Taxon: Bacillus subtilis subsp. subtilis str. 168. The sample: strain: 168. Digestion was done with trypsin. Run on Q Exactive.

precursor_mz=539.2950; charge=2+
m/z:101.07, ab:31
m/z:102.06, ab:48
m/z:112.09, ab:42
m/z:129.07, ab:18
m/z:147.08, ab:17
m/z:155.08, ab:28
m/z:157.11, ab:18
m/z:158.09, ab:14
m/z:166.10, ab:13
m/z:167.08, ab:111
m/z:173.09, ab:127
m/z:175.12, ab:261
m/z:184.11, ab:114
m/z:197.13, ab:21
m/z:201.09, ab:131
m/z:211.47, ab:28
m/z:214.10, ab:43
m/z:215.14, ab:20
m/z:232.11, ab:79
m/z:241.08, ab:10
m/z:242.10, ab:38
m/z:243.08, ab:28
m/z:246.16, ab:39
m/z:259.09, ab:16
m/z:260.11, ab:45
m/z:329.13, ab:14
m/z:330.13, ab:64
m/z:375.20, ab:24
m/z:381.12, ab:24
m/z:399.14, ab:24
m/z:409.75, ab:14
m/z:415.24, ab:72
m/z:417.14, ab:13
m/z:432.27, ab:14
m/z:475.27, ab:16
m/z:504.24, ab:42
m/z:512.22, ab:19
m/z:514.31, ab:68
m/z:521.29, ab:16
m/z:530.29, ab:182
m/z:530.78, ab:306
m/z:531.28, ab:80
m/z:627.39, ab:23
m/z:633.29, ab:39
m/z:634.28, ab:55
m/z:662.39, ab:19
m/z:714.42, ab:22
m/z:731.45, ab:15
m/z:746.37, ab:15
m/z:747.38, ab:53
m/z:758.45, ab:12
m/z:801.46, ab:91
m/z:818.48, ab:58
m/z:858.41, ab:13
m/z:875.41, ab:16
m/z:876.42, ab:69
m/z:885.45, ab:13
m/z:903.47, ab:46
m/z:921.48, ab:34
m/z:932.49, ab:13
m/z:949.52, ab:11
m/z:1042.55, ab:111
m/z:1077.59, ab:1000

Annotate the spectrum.
- 1077.59: p
- 530.78: p-NH3++
- 175.12: y1
- 530.29: p-H2O++
- 801.46: y7-NH3
- 232.11: a2
- 415.24: y3-NH3
- 514.31: y4-NH3
- 818.48: y7
- 747.38: b7
- 903.47: b8
- 260.11: b2
- 112.09: immonium R-NH3
- 242.10: b2-H2O
- 101.07: a1
- 243.08: b2-NH3
- 627.39: y5-NH3
- 714.42: y6-NH3
- 157.11: y1-H2O
- 475.27: y8++
- 731.45: y6
- 432.27: y3
- 158.09: y1-NH3
- 409.75: y7++
- 329.13: b3-H2O
- 885.45: b8-H2O
- 932.49: y8-NH3
- 417.14: b4-NH3
- 949.52: y8

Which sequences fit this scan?
QMSSLVTRR (prob. 0.99)

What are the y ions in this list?
y1, y3, y6, y7 and y8.